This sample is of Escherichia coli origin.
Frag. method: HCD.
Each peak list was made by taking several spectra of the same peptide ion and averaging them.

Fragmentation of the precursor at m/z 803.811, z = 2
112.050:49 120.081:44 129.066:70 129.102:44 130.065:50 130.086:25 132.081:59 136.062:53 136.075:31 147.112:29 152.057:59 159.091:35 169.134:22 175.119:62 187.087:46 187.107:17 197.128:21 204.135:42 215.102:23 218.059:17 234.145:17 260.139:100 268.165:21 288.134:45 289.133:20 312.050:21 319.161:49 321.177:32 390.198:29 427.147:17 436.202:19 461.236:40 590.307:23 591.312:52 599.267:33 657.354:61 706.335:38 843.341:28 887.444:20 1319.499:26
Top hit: TWGC(+57.02)QMN(+0.98)EYDSSK
Est. probability: 0.99
Also possible: -
PTMs: carbamidomethylation on C4 and deamidation on N7; Protein match: tRNA-2-methylthio-N(6)-dimethylallyladenosine synthase (miaB, P0AEI1); Protein positions: 9-21; Organism: Escherichia coli; Stretches of unproven order: T1-W2, G3-M6, N7-E8
Assigned peaks:
112.050 49 n/a
120.081 44 n/a
129.066 70 n/a
129.102 44 y1-H2O+
130.065 50 n/a
130.086 25 y1-NH3+
132.081 59 n/a
136.062 53 n/a
136.075 31 Y immonium
147.112 29 y1+
152.057 59 n/a
159.091 35 W immonium
169.134 22 n/a
175.119 62 n/a
187.087 46 n/a
187.107 17 n/a
197.128 21 n/a
204.135 42 n/a
215.102 23 n/a
218.059 17 n/a
234.145 17 y2+
260.139 100 a2+
268.165 21 n/a
288.134 45 b2+
289.133 20 b2+ iso1
312.050 21 n/a
319.161 49 n/a
321.177 32 y3+
390.198 29 n/a
427.147 17 n/a
436.202 19 y4+
461.236 40 n/a
590.307 23 n/a
591.312 52 n/a
599.267 33 y5+
657.354 61 n/a
706.335 38 n/a
843.341 28 y7+
887.444 20 n/a
1319.499 26 n/a